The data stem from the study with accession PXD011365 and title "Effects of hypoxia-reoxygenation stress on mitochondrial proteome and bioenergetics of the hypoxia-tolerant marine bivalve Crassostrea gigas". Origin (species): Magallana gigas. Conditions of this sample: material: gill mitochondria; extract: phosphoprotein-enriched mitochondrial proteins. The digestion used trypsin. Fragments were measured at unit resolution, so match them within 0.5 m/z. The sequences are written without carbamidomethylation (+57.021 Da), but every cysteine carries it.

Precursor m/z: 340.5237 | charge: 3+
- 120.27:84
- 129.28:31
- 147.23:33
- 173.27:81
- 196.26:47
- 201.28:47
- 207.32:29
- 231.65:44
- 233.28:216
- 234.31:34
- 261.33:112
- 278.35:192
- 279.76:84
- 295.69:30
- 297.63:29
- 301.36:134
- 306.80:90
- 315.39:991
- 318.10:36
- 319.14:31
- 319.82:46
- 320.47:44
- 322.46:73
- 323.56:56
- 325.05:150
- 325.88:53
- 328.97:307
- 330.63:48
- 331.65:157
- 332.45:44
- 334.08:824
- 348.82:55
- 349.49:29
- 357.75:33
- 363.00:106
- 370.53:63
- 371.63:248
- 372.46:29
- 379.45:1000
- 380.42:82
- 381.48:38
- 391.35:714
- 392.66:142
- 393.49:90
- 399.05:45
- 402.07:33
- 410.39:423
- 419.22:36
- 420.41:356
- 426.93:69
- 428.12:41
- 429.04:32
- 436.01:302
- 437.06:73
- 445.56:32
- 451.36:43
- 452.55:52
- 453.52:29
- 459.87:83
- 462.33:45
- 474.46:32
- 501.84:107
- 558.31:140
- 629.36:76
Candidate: KTVNDAIMK, 0.95
Modifications: none; Elemental formula: C43H78N12O14S; Calculated monoisotopic mass: 1018.5481 Da; Precursor error: +1.1 ppm; Share of listed intensity explained: 31%; Observed mass: 1018.549 Da; Stretches of unproven order: K1-D5
Peak identities: y(1) 147.23; y(2) 278.35; b(5)²⁺ 279.76; a(3) 301.36; b(6)²⁺ 315.39; b(7)-H2O²⁺ 363.00; b(7)²⁺ 371.63; y(3) 391.35; y(4) 462.33; b(5) 558.31; b(6) 629.36